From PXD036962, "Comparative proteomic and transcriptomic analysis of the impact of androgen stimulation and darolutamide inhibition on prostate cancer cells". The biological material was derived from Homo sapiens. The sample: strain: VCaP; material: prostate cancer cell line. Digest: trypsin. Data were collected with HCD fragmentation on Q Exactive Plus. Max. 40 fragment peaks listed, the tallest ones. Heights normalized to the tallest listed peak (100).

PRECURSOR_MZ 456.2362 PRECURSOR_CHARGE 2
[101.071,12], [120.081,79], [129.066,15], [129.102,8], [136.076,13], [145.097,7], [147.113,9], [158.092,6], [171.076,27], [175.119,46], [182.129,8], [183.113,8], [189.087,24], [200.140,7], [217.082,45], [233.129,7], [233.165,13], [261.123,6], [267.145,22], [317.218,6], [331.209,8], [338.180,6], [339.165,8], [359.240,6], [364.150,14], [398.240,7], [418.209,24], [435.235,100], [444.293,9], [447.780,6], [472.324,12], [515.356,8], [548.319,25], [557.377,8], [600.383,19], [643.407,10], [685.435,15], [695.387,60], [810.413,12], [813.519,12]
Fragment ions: immonium F 120.08; immonium Y 136.08; y1-NH3 158.09; y1 175.12; a2 189.09; b2 217.08; int(PY-CO) 233.13; int(PY) 261.12; y2 338.18; b3 364.15; y3-NH3 418.21; y3 435.24; y4 548.32; y5 695.39; y6 810.41
Peptide candidates:
1. TDFIPYR: near certain
Modified residues: none; Formula: C43H62N10O12; Calculated monoisotopic mass: 910.4549 Da; Intensity explained: 63%; Measured neutral mass: 910.458 Da; Stretches of unproven order: none
Probably mixed in: VGLQVVAVK [z=2] - y1 147.11; y3 317.22; b4 398.24; y5 515.36; y8 813.52